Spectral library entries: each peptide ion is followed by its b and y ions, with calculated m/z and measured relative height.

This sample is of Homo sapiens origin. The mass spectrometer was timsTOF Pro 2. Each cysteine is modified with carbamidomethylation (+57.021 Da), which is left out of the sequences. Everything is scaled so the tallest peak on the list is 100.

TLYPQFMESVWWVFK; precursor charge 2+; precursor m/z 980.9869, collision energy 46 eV
215.139 49 b_2
294.181 100 y_2
378.202 55 b_3
393.250 63 y_3
579.329 52 y_4
603.314 43 b_5
750.382 38 b_6
765.408 40 y_5
864.477 36 y_6
881.423 45 b_7
951.509 26 y_7
1080.551 51 y_8
1196.566 28 b_10
1211.592 41 y_9
1358.660 40 y_10
1486.719 37 y_11
1568.724 52 b_12
1583.771 11 y_12

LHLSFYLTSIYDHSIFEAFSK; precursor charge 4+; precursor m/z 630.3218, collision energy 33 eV
364.234 50 b_3
381.213 89 y_3
451.266 64 b_4
452.250 73 y_4
488.269 72 b_8++
533.272 63 y_9++
581.293 72 y_5
598.335 53 b_5
672.317 78 y_11++
728.361 43 y_6
728.859 77 y_12++
761.398 100 b_6
772.375 73 y_13++
822.899 60 y_14++
841.445 58 y_7
874.482 24 b_7
895.959 55 b_15++
975.530 59 b_8
1034.507 26 y_17++

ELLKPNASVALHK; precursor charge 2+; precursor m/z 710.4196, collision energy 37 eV
243.134 100 b_2
468.293 96 y_4
725.430 28 y_7
936.526 73 y_9
952.546 60 b_9
1064.621 31 y_10
1136.667 66 b_11
1273.726 7 b_12

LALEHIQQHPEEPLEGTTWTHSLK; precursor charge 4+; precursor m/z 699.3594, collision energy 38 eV
347.229 41 y_3
386.211 45 y_6++
436.735 85 y_7++
484.288 61 y_4
487.259 68 y_8++
535.791 40 b_9++
564.314 28 b_5
580.291 31 y_10++
585.336 51 y_5
677.398 22 b_6
685.359 46 y_12++
713.360 100 b_12++
749.880 50 y_13++
761.886 43 b_13++
771.415 98 y_6
805.457 42 b_7
818.428 42 b_14++
862.928 37 y_15++
872.462 9 y_7
882.949 86 b_15++
911.460 45 b_16++
931.458 28 y_16++
933.515 31 b_8
961.984 50 b_17++
973.510 58 y_8
1012.508 31 b_18++
1030.532 27 y_9
1070.574 32 b_9
1159.574 19 y_10
1296.670 28 b_11
1369.711 31 y_12
1425.712 41 b_12

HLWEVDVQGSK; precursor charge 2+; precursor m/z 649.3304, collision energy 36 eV
251.150 44 b_2
291.166 34 y_3
419.225 44 y_4
437.230 24 b_3
518.293 49 y_5
566.272 36 b_4
633.320 9 y_6
665.341 28 b_5
732.389 12 y_7
780.367 33 b_6
861.431 30 y_8
879.436 33 b_7
1007.495 21 b_8
1047.510 100 y_9
1064.516 19 b_9
1151.548 32 b_10
1160.595 16 y_10

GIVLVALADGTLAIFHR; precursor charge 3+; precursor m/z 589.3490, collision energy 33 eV
270.181 40 b_3
312.178 28 y_2
383.265 57 b_4
457.764 55 y_8++
459.246 24 y_3
515.277 58 y_9++
550.796 20 y_10++
572.330 61 y_4
607.338 50 y_11++
642.857 39 y_12++
643.367 45 y_5
666.455 23 b_7
692.391 70 y_13++
748.933 30 y_14++
756.452 100 y_6
857.499 23 y_7
914.521 39 y_8
1010.588 11 b_11
1029.548 35 y_9
1100.585 58 y_10
1213.669 43 y_11
1284.706 24 y_12
1383.774 33 y_13

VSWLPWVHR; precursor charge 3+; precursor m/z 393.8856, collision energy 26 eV
312.178 72 y_2
411.246 100 y_3
486.271 85 b_4
597.326 45 y_4
694.378 61 y_5
807.462 79 y_6

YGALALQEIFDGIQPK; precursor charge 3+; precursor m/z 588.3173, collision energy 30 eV
542.330 100 y_5
657.357 59 y_6
804.425 62 y_7
846.436 35 b_8
959.520 73 b_9

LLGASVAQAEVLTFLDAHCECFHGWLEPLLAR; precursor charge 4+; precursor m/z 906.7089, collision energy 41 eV
284.197 100 b_3
355.234 42 b_4
541.334 45 b_6
569.377 33 y_5
596.335 71 y_10++
612.372 66 b_7
698.420 40 y_6
740.430 35 b_8
749.885 47 y_12++
811.467 35 b_9
811.504 71 y_7
814.406 27 y_13++
894.421 80 y_14++
940.510 34 b_10
999.012 65 b_19++
1039.578 54 b_11
1054.604 30 y_9
1055.983 60 y_17++
1112.525 32 y_18++
1186.059 80 y_19++
1236.583 64 y_20++
1253.710 40 b_13
1293.125 57 y_21++
1342.659 48 y_22++
1442.699 49 y_24++
1506.728 35 y_25++